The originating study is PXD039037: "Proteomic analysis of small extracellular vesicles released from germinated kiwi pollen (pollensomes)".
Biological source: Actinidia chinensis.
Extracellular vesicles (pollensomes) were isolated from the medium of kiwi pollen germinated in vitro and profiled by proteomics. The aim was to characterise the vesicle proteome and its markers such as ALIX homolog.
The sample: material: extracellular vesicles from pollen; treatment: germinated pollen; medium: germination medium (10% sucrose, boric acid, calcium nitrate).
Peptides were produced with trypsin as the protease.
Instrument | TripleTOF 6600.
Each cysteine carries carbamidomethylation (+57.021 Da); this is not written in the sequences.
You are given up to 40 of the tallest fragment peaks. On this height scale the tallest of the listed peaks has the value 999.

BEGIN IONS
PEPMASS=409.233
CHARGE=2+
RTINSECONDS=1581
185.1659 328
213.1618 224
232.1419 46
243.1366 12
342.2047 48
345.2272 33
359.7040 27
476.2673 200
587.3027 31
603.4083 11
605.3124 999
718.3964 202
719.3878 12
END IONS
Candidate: VLEMIGR
Confidence: 99%
Modified residues: none; Monoisotopic mass: 816.4528 Da; Intensity explained: 99%; Backbone bonds with an ion: 5 of 6; Observed mass: 816.451 Da; Order not shown by the fragments: G6-R7
Explained peaks: 605.31 (y5) | 185.17 (a2) | 213.16 (b2) | 718.40 (y6) | 476.27 (y4) | 342.20 (b3) | 232.14 (y2) | 345.23 (y3) | 587.30 (y5-H2O) | 359.70 (y6^2+) | 243.14 (LE internal)